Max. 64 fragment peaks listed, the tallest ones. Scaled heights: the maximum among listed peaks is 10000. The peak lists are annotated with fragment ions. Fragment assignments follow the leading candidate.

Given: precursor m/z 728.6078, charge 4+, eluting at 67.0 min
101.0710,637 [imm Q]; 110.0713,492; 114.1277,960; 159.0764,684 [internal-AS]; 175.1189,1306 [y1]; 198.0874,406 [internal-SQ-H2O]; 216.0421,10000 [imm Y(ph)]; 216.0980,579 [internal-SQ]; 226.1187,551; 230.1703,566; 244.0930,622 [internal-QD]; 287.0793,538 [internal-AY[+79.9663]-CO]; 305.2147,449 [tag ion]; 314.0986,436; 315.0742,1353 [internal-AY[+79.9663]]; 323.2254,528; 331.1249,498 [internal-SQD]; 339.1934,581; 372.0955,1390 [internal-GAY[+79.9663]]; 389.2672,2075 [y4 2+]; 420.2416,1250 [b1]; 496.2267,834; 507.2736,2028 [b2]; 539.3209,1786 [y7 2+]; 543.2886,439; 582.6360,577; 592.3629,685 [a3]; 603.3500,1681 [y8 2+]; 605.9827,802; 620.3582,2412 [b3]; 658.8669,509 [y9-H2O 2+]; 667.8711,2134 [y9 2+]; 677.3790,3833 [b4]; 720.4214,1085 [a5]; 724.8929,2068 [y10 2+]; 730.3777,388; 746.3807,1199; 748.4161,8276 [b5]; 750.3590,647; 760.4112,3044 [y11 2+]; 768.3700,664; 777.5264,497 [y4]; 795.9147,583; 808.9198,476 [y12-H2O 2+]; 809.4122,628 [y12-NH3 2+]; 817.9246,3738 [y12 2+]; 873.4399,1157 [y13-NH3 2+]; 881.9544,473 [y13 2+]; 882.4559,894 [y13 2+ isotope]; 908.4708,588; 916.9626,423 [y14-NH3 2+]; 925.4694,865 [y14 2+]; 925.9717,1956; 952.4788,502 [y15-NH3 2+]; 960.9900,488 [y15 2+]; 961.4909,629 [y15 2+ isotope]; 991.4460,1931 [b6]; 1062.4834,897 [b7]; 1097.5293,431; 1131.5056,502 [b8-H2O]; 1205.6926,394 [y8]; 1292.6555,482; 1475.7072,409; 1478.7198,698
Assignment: [+304.2071]-DSLGAY[+79.9663]ASQDANEQGQDLGK[+304.2071]R
Reliability: very strong
Other possibilities: n/a
Modified residues: a TMTpro tag on the N-terminus, phosphorylation on Y6 and a TMTpro tag on K20 | Chemical formula: C106[13C]14H194N31[15N]4O46P | Matched intensity: 82% | Bonds covered: 16 of 20 | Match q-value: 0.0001 | Protein: 182 kDa tankyrase-1-binding protein (TNKS1BP1, Q9C0C2)

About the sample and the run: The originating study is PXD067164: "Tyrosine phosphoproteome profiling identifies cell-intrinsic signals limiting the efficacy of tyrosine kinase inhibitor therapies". The sample material stems from Homo sapiens. Recorded for this sample: material: cultured cancer cells; medium: RPMI-1640 with 10% FBS; extract: phosphotyrosine peptide immunoprecipitation then Fe-NTA enrichment. The peptides result from digestion with trypsin. Spectra were recorded on Orbitrap Exploris 480 using HCD fragmentation.